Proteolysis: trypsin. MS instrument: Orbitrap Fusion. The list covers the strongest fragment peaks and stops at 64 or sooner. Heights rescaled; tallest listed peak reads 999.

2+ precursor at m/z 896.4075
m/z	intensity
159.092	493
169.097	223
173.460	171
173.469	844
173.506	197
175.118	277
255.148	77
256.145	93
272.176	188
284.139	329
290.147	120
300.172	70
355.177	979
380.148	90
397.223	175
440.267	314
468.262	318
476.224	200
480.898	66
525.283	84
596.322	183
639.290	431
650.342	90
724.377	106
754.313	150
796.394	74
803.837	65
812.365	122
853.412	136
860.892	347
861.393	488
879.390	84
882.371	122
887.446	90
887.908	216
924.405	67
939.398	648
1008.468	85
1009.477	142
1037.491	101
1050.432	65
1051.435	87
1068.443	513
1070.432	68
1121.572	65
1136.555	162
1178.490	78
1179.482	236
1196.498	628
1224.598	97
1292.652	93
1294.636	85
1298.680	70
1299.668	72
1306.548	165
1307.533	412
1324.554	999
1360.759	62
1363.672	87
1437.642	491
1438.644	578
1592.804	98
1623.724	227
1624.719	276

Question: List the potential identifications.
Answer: APWIQQEGQDYWDR (confidence 99%)

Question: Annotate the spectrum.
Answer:
immonium W	159.092
b2	169.097
y1	175.118
internal-PW-CO	256.145
internal-WI-CO	272.176
internal-PW	284.139
y2	290.147
internal-WI	300.172
b3	355.177
internal-PWI	397.223
a4	440.267
b4	468.262
y3	476.224
internal-PWIQ	525.283
b5	596.322
y4	639.290
b6	724.377
y5	754.313
y12²⁺	812.365
b7	853.412
y13²⁺	860.892
y13²⁺ isotope	861.393
y6	882.371
prec-NH3²⁺	887.908
y7	939.398
y8-H2O	1050.432
y8	1068.443
y9-H2O	1178.490
y9-NH3	1179.482
y9	1196.498
y10-H2O	1306.548
y10-NH3	1307.533
y10	1324.554
y11	1437.642
y11 isotope	1438.644
y12	1623.724
y12 isotope	1624.719